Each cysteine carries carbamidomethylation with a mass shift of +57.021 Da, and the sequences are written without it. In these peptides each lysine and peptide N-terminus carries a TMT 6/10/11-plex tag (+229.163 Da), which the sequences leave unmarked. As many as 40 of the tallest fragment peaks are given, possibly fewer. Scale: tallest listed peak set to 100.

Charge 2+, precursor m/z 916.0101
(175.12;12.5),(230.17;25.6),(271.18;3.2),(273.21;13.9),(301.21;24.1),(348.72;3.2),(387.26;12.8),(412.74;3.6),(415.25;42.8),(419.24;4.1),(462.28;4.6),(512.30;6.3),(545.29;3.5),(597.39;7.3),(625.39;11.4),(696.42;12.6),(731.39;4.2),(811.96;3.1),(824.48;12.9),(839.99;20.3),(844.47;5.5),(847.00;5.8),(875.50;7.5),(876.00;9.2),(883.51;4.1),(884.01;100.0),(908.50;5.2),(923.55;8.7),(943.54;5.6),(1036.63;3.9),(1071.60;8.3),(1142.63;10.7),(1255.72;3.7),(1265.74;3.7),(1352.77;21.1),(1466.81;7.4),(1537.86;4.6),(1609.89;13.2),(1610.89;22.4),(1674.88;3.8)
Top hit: ANPLAQVLSAAM(+15.99)MLR (probable) or ANPLAQVLSAAMM(+15.99)LR (unlikely)
Modifications: oxidation on M12 | Chemical formula: C76[13C]4H140N21[15N]O22S2 | Monoisotopic mass: 1830.0059 Da | Error: -0.1 ppm | Matched intensity: 77% | Bond coverage: 11 of 14 | From protein: 3-isopropylmalate dehydrogenase (leuB, Q31N34) | Residues: 295-309 | Taxon: Synechococcus elongatus | Residues the ladder does not order: S9-A11, M13-L14
Fragment annotation (top candidate):
175.12 → y1+
419.24 → y3+
301.21 → b1+
415.25 → b2+
512.30 → b3+
625.39 → b4+
696.42 → b5+
824.48 → b6+
923.55 → b7+
1036.63 → b8+
1265.74 → b11+
271.18 → y2-NH3+
731.39 → y7-CH4SO+
844.47 → y8-CH4SO+
943.54 → y9-CH4SO+
1071.60 → y10-CH4SO+
1142.63 → y11-CH4SO+
1255.72 → y12-CH4SO+
1352.77 → y13-CH4SO+
1466.81 → y14-CH4SO+
273.21 → a1+
387.26 → a2+
597.39 → a4+
884.01 → prec-CH4SO++
230.17 → tag ion

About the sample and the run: The analysed material came from Synechococcus elongatus PCC 7942 = FACHB-805. Sample details: strain: PCC 7942; time: dusk; extract: soluble supernatant fraction. Enzymatic digestion was performed using trypsin. These are HCD spectra acquired on Orbitrap Fusion Lumos.